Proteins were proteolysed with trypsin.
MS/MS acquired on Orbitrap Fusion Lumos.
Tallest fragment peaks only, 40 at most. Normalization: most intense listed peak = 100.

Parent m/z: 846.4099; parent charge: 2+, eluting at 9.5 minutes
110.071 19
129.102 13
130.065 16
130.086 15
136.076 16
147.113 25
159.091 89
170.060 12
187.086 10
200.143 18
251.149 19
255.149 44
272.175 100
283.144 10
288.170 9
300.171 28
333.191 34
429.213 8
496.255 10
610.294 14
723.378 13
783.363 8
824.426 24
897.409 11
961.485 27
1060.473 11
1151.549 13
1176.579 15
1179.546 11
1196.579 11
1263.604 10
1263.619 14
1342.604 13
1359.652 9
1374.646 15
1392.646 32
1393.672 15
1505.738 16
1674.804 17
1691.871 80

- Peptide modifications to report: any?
  No, none to report.

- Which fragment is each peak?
  147.113 -> y1+ +K | 333.191 -> y2+ +W | 496.255 -> y3+ +Y | 610.294 -> y4+ +N | 723.378 -> y5+ +L | 824.426 -> y6+ +T | 961.485 -> y7+ +H | 1176.579 -> y9+ +SQ | 1263.619 -> y10+ +S | 1392.646 -> y11+ +E | 1505.738 -> y12+ +L | 300.171 -> b2+ +WL | 429.213 -> b3+ +E | 1196.579 -> b10+ | 1359.652 -> b11+ +Y | 129.102 -> y1-H2O+ | 130.086 -> y1-NH3+ | 1374.646 -> y11-H2O+ | 1179.546 -> b10-NH3+ | 1342.604 -> b11-NH3+ | 272.175 -> a2+ | 110.071 -> imm(H) | 136.076 -> imm(Y) | 159.091 -> imm(W)

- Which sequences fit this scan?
  WLESSQHTLNYWK (prob. 99%)

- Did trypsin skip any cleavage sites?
  Count: 0.

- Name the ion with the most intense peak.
  The ion at m/z 272.175 is a2+, corresponding to the first 2 residues (WL), charge 1+, minus CO.

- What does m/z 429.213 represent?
  m/z 429.213: b3+, the first 3 residues (WLE), charge 1+.

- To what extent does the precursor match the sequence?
  Calc. m/z 846.4125, error -3.0 ppm.